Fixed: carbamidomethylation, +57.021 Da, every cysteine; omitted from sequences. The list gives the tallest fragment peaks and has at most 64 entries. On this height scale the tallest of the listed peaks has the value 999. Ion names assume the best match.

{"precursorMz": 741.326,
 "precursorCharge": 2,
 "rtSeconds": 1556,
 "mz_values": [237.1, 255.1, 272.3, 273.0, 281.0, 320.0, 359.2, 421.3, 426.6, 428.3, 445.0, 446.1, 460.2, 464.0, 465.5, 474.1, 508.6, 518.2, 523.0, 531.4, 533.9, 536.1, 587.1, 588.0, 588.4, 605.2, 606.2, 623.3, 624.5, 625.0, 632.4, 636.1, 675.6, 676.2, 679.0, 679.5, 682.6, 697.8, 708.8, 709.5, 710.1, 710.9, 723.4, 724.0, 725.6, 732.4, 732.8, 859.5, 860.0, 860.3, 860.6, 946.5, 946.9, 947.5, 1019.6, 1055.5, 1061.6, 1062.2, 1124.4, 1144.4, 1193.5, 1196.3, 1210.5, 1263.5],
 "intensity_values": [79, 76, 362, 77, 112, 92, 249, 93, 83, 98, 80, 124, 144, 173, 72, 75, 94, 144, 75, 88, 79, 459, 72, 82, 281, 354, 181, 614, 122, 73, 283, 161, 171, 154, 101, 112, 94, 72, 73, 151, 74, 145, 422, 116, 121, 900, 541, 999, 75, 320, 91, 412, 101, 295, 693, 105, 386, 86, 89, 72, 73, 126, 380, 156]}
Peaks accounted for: 272.3 y2 | 359.2 y3 | 460.2 y4 | 588.4 y5 | 675.6 y6 | 859.5 y8 | 946.5 y9 | 474.1 y9 2+ | 1061.6 y10 | 531.4 y10 2+ | 1263.5 y12 | 632.4 y12 2+ | 697.8 y13 2+ | 320.0 b3 | 421.3 b4 | 536.1 b5 | 623.3 b6 | 1210.5 b12 | 255.1 y2-NH3 | 1144.4 y11-H2O | 518.2 b5-H2O | 605.2 b6-H2O | 1193.5 b12-NH3 | 732.4 p-H2O 2+ | 606.2 b6-H2O 13C | 624.5 b6 13C
Possible sequences:
#1 SMTTDSPSSQTSPR	99%
Elemental formula: C57H96N18O26S | Monoisotopic mass: 1480.6464 Da | Explained intensity: 56% | Bonds covered: 11 of 13 | Source protein: DUSP domain-containing protein (AB1Y20_001172, A0AB34KA47) | Location: 184-197 | Neutral mass: 1480.637 Da | Order taken from the database: P7-S8, P13-R14

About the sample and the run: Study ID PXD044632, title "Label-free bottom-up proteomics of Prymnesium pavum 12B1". Sample origin: Prymnesium parvum. Bottom-up label-free proteomics of the haptophyte alga Prymnesium parvum strain 12B1, aimed at finding tryptic peptides that confirm expression of the putative giant PKZILLA polyketide synthase proteins. One cell pellet was digested and injected three times as technical replicates. Experimental condition: strain: 12B1; material: lyophilized cell pellet; extract: tryptic peptides (urea/SDS lysate). Digestion enzyme: trypsin. Measured on Orbitrap Fusion (CID). Low-resolution MS/MS; allow 0.5 m/z on fragment masses.